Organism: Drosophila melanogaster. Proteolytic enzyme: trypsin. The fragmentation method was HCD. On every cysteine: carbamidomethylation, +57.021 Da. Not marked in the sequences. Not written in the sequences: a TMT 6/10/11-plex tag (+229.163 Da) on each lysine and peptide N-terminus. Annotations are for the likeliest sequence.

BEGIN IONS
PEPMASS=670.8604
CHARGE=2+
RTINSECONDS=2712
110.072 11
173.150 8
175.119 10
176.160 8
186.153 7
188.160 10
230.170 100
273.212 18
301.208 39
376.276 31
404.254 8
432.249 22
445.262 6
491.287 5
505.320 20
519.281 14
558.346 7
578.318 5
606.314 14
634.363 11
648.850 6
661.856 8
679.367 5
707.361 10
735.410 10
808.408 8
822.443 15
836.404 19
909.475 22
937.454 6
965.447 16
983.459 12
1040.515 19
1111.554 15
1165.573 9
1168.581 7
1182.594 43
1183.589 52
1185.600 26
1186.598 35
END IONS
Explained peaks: 230.170 = whole tag; 301.208 = b1+; 376.276 = y1+; 432.249 = b2+; 909.475 = y6+; 505.320 = y2+; 1040.515 = y7+; 836.404 = b6+; 273.212 = a1+; 965.447 = b7+; 822.443 = y5+; 606.314 = b4+; 519.281 = b3+; 634.363 = y3+; 707.361 = b5+; 735.410 = y4+; 808.408 = a6+; 661.856 = parent-H2O++; 404.254 = a2+; 937.454 = a7+; 679.367 = a5+; 491.287 = a3+; 578.318 = a4+
Assignment: AMSSTEEK
Est. probability: 99%
Calculated monoisotopic mass: 1339.7059 Da; Intensity explained: 61%; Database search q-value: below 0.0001; Protein: dolichyl-diphosphooligosaccharide--protein glycotransferase (Stt3B, Q7KN63); Protein positions: 612-619; Observed mass: 1339.706 Da; Order taken from the database: none